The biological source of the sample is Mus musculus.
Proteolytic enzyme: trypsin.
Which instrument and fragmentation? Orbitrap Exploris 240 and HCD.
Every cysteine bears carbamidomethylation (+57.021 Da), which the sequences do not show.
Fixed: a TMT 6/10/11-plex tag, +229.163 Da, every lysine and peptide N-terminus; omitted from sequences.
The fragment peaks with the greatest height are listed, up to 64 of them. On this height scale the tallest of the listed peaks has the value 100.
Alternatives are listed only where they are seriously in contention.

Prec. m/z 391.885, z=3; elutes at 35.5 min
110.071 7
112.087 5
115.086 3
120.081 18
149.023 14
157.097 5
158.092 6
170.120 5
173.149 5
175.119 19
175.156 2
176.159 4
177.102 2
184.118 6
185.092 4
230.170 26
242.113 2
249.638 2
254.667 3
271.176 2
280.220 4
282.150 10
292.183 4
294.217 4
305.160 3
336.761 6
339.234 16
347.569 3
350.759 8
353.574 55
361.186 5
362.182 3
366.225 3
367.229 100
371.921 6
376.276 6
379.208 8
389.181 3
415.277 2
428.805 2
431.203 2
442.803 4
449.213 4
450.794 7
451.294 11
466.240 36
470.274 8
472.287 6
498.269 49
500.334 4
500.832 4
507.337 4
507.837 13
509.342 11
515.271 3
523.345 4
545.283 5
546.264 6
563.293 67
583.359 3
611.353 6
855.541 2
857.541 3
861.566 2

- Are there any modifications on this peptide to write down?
  No, nothing to report.

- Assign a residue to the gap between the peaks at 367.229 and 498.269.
  A residue mass of 131.040, that of methionine (M), matches the observed gap of 131.040.

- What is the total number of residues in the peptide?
  The peptide is 8 residues long.

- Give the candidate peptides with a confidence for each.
  HMLPSGFR
Match probability: 99%

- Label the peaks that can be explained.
  110.071,H immonium
112.087,R-NH3 immonium
120.081,F immonium
157.097,internal PS-CO
158.092,y1-NH3
175.119,y1
184.118,b1++
185.092,internal PS
230.170,whole tag
242.113,internal PSG
249.638,b2++
282.150,y5++
305.160,y2-NH3
339.234,a1
362.182,y3-NH3
367.229,b1
379.208,y3
389.181,internal PSGF
449.213,y4-NH3
466.240,y4
470.274,a2
498.269,b2
545.283,y5-H2O
546.264,y5-NH3
563.293,y5
583.359,a3
611.353,b3